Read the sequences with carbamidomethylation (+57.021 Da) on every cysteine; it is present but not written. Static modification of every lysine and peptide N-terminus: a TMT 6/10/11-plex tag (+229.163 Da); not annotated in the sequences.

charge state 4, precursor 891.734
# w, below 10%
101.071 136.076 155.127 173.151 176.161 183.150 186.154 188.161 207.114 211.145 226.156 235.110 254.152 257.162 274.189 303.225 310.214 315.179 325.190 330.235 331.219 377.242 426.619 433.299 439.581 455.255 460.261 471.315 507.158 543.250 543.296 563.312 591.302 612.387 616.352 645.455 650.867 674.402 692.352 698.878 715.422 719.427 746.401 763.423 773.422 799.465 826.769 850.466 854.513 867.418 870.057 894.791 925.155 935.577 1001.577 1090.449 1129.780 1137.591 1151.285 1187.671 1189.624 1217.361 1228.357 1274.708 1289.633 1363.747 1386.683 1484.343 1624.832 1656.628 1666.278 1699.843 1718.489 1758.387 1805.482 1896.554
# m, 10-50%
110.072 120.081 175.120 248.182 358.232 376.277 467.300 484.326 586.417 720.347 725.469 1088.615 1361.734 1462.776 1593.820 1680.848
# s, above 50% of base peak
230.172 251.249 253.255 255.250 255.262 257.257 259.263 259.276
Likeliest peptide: TEMEFKGNMKSMTSSVSFELQPIVR
Assignment confidence: 0.99
PTMs: only the fixed ones
Elemental formula: C148[13C]12H262N35[15N]3O46S3
Calculated mass: 3562.8806 Da
Intensity explained: 27%
Bonds covered: 19 of 24
Measured neutral mass: 3562.907 Da
Order taken from the database: K6-K10, P22-I23
Fragment matches: 175.12 [y1]; 274.19 [y2]; 484.33 [y4]; 612.39 [y5]; 725.47 [y6]; 854.51 [y7]; 1001.58 [y8]; 1088.62 [y9]; 1187.67 [y10]; 1274.71 [y11]; 1361.73 [y12]; 1462.78 [y13]; 1593.82 [y14]; 1680.85 [y15]; 331.22 [b1]; 460.26 [b2]; 591.30 [b3]; 720.35 [b4]; 867.42 [b5]; 257.16 [y2-NH3]; 467.30 [y4-NH3]; 303.23 [a1]; 563.31 [a3]; 692.35 [a4]; 310.21 [internal PIV]; 101.07 [immonium Q]; 120.08 [immonium F]; 230.17 [whole tag]

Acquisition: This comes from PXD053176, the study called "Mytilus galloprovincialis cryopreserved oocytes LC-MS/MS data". Organism of origin: Mytilus galloprovincialis. Sample details: material: oocytes; multiplexed conditions: seawater control, DMSO 1.5 M, ethylene glycol 1.5 M, each cryoprotectant with flash freezing or monitored slow freezing; fraction: 8. The protease here was trypsin. Instrument: LTQ Orbitrap Elite.